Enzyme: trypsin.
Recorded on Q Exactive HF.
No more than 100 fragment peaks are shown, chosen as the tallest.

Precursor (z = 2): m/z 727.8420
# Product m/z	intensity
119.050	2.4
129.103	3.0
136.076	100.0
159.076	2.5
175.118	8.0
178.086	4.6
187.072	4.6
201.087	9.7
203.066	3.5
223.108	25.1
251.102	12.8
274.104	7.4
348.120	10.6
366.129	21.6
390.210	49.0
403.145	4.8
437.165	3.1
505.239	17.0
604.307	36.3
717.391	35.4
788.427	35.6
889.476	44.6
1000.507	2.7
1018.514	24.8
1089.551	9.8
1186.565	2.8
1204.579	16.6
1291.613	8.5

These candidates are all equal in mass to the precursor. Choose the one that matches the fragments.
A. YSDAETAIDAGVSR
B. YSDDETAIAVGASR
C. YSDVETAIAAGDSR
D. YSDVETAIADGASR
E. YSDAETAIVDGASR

Candidate E. A count of matched b and y ions gives 12 for A, 7 for B, 7 for C, 8 for D and 14 for E.

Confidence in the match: very high
Annotated peaks: 136.076 -> immonium Y, 159.076 -> AS internal, 175.118 -> y1, 187.072 -> DA internal, 201.087 -> AE internal, 203.066 -> SD internal, 223.108 -> a2, 251.102 -> b2, 274.104 -> SDA internal, 348.120 -> b3-H2O, 366.129 -> b3, 390.210 -> y4, 403.145 -> SDAE internal, 437.165 -> b4, 505.239 -> y5, 604.307 -> y6, 717.391 -> y7, 788.427 -> y8, 889.476 -> y9, 1000.507 -> y10-H2O, 1018.514 -> y10, 1089.551 -> y11, 1186.565 -> y12-H2O, 1204.579 -> y12, 1291.613 -> y13